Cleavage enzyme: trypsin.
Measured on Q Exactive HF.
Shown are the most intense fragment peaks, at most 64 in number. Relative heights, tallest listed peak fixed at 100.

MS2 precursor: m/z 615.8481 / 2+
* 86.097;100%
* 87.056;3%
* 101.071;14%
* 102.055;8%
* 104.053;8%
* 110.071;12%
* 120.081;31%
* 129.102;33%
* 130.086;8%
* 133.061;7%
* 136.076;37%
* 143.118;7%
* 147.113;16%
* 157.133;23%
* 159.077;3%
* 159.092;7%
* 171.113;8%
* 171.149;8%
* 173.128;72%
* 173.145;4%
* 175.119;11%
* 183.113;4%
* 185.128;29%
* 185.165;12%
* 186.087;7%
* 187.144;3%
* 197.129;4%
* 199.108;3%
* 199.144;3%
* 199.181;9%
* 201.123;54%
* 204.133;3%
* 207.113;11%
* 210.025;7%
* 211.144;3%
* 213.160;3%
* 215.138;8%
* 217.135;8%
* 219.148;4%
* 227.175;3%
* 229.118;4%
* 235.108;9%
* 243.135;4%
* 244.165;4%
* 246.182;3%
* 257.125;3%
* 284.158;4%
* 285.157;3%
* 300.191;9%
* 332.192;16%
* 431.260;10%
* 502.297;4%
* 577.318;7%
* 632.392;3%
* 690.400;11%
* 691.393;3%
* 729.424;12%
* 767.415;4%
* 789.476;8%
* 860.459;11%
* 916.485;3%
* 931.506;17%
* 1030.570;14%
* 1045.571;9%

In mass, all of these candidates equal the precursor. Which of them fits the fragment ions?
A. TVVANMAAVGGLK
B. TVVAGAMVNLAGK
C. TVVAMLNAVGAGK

Option C. Series b and y, matched ions: 6 for A, 8 for B and 11 for C.

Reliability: very strong, 99%
Peak assignments: 147.113 y(1) | 204.133 y(2) | 332.192 y(4) | 431.260 y(5) | 502.297 y(6) | 729.424 y(8) | 860.459 y(9) | 931.506 y(10) | 1030.570 y(11) | 201.123 b(2) | 300.191 b(3) | 129.102 y(1)-H2O | 130.086 y(1)-NH3 | 183.113 b(2)-H2O | 173.128 a(2) | 143.118 int VA-CO | 171.113 int VA | 171.149 int VV-CO | 186.087 int NA | 199.144 int VV | 285.157 int NAV | 86.097 imm(L/I) | 87.056 imm(N) | 104.053 imm(M)